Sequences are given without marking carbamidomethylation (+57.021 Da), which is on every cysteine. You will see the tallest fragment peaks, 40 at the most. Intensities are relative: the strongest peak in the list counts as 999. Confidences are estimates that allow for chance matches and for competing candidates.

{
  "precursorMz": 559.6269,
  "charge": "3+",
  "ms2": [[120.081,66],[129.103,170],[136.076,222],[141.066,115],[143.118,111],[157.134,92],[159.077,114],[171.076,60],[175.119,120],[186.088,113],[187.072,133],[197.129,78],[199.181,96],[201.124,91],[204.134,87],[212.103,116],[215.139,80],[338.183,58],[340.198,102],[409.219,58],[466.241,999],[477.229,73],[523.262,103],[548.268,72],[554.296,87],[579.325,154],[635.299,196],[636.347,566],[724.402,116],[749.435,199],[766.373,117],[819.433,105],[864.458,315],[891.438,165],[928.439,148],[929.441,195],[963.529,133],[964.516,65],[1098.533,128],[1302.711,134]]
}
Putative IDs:
1. ADTSPNKVDLGIGAYR (prob. 99%)
PTMs: none
Elemental formula: C72H117N21O25
Calculated monoisotopic mass: 1675.8529 Da
Precursor mass error: +3.5 ppm
Share of listed intensity explained: 59%
Bond coverage: 11 of 15
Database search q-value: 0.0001
Order not fixed by the main ion series: A1-D2, T3-S4, P5-K7
Marked peaks: {"136.076": "Y immonium", "159.077": "a(2)", "175.119": "y(1)", "187.072": "b(2)", "212.103": "int(PN)", "338.183": "y(2)", "340.198": "int(PNK)", "409.219": "y(3)", "466.241": "y(4)", "554.296": "int(PNKVD)", "579.325": "y(5)", "636.347": "y(6)", "749.435": "y(7)", "864.458": "y(8)", "928.439": "b(9)", "963.529": "y(9)", "1302.711": "y(12)"}

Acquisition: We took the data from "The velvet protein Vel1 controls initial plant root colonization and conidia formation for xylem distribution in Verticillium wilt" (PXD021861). Origin (species): Verticillium dahliae JR2. The study characterises the four velvet proteins of the plant-pathogenic fungus Verticillium dahliae (Vel1, Vel2, Vel3, Vos1) in development, secondary metabolism and tomato infection. For the proteomics part, GFP-tagged velvet proteins were affinity-purified from vegetative mycelium with GFP-Trap beads and compared with free GFP and wild-type controls to find interaction partners. Experimental condition: strain: JR2; material: mycelium; medium: potato dextrose medium; time: 72 h growth; extract: GFP-Trap affinity pull-down. Proteins were subjected to digestion with trypsin. Acquisition was done on Q Exactive HF. Fragment peaks have been charge-reduced to 1+ wherever their charge could be determined.